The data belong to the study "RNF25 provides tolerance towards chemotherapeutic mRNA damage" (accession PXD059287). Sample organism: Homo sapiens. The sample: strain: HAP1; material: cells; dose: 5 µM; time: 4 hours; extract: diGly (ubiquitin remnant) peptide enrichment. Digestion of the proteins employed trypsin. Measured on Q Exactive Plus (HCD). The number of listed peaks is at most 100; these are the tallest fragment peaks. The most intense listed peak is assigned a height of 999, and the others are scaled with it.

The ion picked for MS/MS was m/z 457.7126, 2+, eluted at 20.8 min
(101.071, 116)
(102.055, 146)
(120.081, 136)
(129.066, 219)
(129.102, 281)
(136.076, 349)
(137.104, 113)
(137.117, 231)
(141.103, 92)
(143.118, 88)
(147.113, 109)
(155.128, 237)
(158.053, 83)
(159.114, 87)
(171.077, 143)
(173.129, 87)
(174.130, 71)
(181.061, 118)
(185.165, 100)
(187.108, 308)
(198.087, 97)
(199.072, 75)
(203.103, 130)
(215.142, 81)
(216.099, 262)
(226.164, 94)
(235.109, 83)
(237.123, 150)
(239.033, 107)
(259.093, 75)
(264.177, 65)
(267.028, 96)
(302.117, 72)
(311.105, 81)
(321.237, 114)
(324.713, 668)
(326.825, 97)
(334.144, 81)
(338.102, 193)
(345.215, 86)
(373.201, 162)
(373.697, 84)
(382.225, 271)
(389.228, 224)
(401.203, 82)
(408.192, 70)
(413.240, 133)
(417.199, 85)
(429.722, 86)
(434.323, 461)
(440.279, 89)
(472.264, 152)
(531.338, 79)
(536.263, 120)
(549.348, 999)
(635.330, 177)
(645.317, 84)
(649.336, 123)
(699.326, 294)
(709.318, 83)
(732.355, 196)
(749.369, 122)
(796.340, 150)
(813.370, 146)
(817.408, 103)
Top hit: TNYM[Oxidation]YAK[Label:13C(6)15N(2)] (99%)
Mods: oxidation on M4 and a heavy SILAC label on K7
Chemical formula: C34[13C]6H59N7[15N]2O13S
Precursor mass error: +1.2 ppm
Share of listed intensity explained: 26%
Bond coverage: 6 of 6
Organism: Homo sapiens
Measured neutral mass: 913.411 Da
Fragment assignments: 136.076 -> imm Y | 137.117 -> y1-H2O | 155.128 -> y1 | 198.087 -> b2-H2O | 199.072 -> b2-NH3 | 216.099 -> b2 | 226.164 -> y2 | 389.228 -> y3 | 472.264 -> y4-CH4SO | 536.263 -> y4 | 635.330 -> y5-CH4SO | 699.326 -> y5 | 749.369 -> y6-CH4SO | 796.340 -> y6-NH3 | 813.370 -> y6